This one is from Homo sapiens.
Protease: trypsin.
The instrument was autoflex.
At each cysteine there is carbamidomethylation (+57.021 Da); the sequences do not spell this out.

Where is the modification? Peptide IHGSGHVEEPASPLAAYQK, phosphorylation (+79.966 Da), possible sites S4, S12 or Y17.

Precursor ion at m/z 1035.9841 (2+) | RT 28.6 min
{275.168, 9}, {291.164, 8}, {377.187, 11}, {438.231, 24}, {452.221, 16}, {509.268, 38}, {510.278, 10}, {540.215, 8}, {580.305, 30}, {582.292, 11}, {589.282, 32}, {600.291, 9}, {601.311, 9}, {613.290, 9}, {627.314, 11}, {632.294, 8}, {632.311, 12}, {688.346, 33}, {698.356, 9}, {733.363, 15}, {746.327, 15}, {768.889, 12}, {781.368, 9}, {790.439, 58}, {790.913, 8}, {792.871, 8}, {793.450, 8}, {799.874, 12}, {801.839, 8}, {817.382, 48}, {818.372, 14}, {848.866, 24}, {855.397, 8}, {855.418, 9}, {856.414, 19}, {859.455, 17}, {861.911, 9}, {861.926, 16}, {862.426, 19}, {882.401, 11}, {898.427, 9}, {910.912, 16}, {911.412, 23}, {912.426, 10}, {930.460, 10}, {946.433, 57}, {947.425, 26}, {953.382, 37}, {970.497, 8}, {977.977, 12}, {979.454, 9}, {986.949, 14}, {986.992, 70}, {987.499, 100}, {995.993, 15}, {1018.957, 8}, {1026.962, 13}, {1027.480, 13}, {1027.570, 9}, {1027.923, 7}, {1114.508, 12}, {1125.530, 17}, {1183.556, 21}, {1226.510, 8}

S12 fits y4 at 509.268, y5 at 580.305 and y7 at 790.439; the alternative, Y17, fails to. On the basis of b6 at 589.282, b7 at 688.346 and b9 at 946.433, the site that fits is S12, not S4. Modification site S12, peptide IHGSGHVEEPAS[Phospho]PLAAYQK.

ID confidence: near certain
Peak annotations:
m/z 275.17: y2
m/z 377.19: b4-H2O
m/z 438.23: y3
m/z 452.22: b5
m/z 509.27: y4
m/z 580.31: y5
m/z 589.28: b6
m/z 688.35: b7
m/z 746.33: b14^2
m/z 790.44: y7
m/z 817.38: b8
m/z 859.46: y8-H3PO4
m/z 861.93: y17-H3PO4^2
m/z 862.43: y17-H3PO4^2 13C
m/z 882.40: y16^2
m/z 910.91: y17^2
m/z 911.41: y17^2 13C
m/z 930.46: y18-H3PO4^2
m/z 946.43: b9
m/z 979.45: y18^2
m/z 986.99: parent-H3PO4^2
m/z 987.50: parent-H3PO4^2 13C
m/z 1026.96: parent-H2O^2
m/z 1027.48: parent-NH3^2
m/z 1027.57: y10-H3PO4
m/z 1114.51: b11
m/z 1125.53: y10
m/z 1183.56: b12-H3PO4